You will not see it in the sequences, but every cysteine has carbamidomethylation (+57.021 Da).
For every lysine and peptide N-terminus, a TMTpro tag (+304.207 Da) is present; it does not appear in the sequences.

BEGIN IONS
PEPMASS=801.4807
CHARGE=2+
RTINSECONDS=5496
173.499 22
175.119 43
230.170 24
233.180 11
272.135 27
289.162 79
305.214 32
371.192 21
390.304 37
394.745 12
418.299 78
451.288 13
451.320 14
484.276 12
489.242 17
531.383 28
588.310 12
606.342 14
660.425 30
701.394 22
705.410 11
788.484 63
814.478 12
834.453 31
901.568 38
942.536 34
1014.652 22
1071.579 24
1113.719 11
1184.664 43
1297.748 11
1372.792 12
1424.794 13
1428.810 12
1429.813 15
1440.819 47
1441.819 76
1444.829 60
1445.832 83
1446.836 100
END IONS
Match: LLEQILVAENR, confident, 99%
PTMs: only the fixed ones
Precursor mass error: -0.3 ppm
Intensity explained: 54%
Backbone bonds with an ion: 9 of 10
Protein's organism: Rattus norvegicus
Precursor neutral mass: 1600.947 Da
Residues whose order the peaks leave open: A8-E9
Peak annotations: 175.119 (y1+), 272.135 (y2-NH3+), 289.162 (y2+), 305.214 (tag ion), 371.192 (int. LEQ), 390.304 (a1+), 418.299 (b1+), 484.276 (int. LEQI), 489.242 (y4+), 531.383 (b2+), 588.310 (y5+), 660.425 (b3+), 701.394 (y6+), 788.484 (b4+), 814.478 (y7+), 901.568 (b5+), 942.536 (y8+), 1014.652 (b6+), 1071.579 (y9+), 1113.719 (b7+), 1184.664 (y10+)

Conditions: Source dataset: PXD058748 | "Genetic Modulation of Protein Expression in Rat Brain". Origin (species): Rattus norvegicus. Recorded for this sample: material: whole brain. Digest: trypsin. Mass spectrometer: Orbitrap Fusion. Fragmentation method: HCD.